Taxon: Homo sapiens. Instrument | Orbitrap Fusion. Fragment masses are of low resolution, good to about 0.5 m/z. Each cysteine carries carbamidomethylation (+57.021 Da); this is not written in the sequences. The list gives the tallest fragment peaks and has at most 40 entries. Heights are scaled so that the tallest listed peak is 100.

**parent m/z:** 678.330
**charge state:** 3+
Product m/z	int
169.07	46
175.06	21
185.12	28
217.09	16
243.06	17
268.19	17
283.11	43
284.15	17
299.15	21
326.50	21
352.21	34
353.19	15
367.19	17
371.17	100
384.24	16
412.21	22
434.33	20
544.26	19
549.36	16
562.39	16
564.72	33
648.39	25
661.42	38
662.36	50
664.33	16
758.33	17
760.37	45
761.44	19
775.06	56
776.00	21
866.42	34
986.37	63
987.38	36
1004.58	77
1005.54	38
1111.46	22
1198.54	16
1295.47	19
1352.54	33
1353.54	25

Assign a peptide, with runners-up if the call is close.
TTPANPVGPSGGMSDDDK[+8.0142]IR[+10.0083] [firm]

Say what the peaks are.
371.17 -> b4, 775.06 -> y15²⁺, 866.42 -> y7, 1352.54 -> y13, 185.12 -> y1, 648.39 -> y12²⁺, 1353.54 -> y13 13C, 1111.46 -> y10, 175.06 -> a2, 434.33 -> y3, 1295.47 -> y12, 243.06 -> b5²⁺, 664.33 -> y5, 1198.54 -> y11, 549.36 -> y4

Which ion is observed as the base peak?
The annotation at m/z 371.17 is b4, which stands for the first 4 residues (TTPA), charge 1+.

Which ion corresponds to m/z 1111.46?
The ion at m/z 1111.46 is y10, corresponding to the last 10 residues (GGMSDDDKIR), charge 1+.